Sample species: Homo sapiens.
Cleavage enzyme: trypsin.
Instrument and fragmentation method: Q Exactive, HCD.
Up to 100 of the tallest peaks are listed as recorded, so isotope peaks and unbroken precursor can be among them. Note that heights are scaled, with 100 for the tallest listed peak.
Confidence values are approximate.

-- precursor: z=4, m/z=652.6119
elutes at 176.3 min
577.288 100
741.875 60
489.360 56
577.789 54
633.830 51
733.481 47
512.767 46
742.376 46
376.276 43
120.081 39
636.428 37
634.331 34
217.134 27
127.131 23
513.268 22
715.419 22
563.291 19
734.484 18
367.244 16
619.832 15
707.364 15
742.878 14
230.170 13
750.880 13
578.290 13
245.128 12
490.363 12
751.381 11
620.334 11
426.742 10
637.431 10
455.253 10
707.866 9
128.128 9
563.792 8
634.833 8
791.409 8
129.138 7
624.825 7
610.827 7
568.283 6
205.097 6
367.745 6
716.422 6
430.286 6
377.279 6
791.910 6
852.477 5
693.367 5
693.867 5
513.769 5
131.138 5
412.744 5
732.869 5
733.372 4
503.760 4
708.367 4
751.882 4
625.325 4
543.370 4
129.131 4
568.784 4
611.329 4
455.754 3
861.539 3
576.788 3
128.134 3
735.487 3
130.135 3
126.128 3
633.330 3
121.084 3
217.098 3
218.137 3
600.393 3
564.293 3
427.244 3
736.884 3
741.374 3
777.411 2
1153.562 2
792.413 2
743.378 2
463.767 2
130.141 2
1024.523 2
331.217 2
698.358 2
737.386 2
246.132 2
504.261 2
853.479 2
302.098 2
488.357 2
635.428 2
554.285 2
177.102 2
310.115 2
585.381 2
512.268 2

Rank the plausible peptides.
(tmt)-TVIGDHGDELFSVFGAPFLK(tmt)
Chance of being right: 99%

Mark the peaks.
120.081 is immonium F, 121.084 is immonium F iso1, 126.128 is tag reporter, 127.131 is tag reporter, 128.128 is tag reporter, 128.134 is tag reporter, 129.131 is tag reporter, 129.138 is tag reporter, 130.135 is tag reporter, 130.141 is tag reporter, 131.138 is tag reporter, 177.102 is int(FG-CO), 205.097 is int(FG), 217.134 is int(PF-CO), 218.137 is int(PF-CO) iso1, 230.170 is whole tag, 245.128 is int(PF), 246.132 is int(PF) iso1, 302.098 is int(GDE), 310.115 is int(GDH), 331.217 is b1+, 367.244 is y4++, 367.745 is y4++ iso1, 376.276 is y1+, 377.279 is y1+ iso1, 426.742 is b6++, 427.244 is b6++ iso1, 430.286 is b2+, 455.253 is b7++, 455.754 is b7++ iso1, 489.360 is y2+, 490.363 is y2+ iso1, 503.760 is b8-H2O++, 504.261 is b8-H2O++ iso1, 512.767 is b8++, 513.268 is b8++ iso1, 513.769 is b8++ iso2, 543.370 is b3+, 568.283 is b9-H2O++, 568.784 is b9-H2O++ iso1, 577.288 is b9++, 577.789 is b9++ iso1, 578.290 is b9++ iso2, 600.393 is b4+, 624.825 is b10-H2O++, 625.325 is b10-H2O++ iso1, 633.830 is b10++, 634.331 is b10++ iso1, 634.833 is b10++ iso2, 636.428 is y3+, 637.431 is y3+ iso1, 698.358 is b11-H2O++, 707.364 is b11++, 707.866 is b11++ iso1, 708.367 is b11++ iso2, 715.419 is b5+, 716.422 is b5+ iso1, 733.481 is y4+, 734.484 is y4+ iso1, 735.487 is y4+ iso2, 741.875 is b12-H2O++, 742.376 is b12-H2O++ iso1, 742.878 is b12-H2O++ iso2, 743.378 is b12-H2O++ iso3, 750.880 is b12++, 751.381 is b12++ iso1, 751.882 is b12++ iso2, 791.409 is b13-H2O++, 791.910 is b13-H2O++ iso1, 792.413 is b13-H2O++ iso2, 852.477 is b6+, 853.479 is b6+ iso1, 861.539 is y6+, 1024.523 is b8+, 1153.562 is b9+

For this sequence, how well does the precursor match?
The calculated value is m/z 652.6110, and the resulting error is +1.3 ppm.

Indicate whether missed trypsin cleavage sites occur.
There are none.

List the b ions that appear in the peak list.
b1, b2, b3, b4, b5, b6, b7, b8, b9, b10, b11 and b12.

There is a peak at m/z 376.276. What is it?
The annotation at m/z 376.276 is y1+, which stands for the last residue (K), charge 1+.